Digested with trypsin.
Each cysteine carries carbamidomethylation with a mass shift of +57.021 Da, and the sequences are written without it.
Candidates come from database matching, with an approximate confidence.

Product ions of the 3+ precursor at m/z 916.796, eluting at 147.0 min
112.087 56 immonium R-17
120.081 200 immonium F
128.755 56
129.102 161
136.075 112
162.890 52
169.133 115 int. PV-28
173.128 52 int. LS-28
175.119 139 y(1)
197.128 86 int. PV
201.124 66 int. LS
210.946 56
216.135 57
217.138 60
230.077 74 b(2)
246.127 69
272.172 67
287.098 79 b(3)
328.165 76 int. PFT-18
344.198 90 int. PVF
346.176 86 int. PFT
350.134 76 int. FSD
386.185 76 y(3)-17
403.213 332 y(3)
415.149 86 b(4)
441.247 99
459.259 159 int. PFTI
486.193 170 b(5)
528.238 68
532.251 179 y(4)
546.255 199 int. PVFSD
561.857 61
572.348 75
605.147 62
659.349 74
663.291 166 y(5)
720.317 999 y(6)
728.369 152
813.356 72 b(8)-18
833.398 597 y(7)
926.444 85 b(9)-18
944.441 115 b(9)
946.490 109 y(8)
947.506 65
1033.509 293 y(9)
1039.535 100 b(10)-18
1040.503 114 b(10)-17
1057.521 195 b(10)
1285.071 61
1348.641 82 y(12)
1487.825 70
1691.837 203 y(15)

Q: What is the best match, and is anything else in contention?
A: DNGQAPFTIIPVFSDLSILGMEPMR, probability 99%

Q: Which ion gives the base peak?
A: m/z 720.317 represents y(6), namely the last 6 residues (GMEPMR), charge 1+.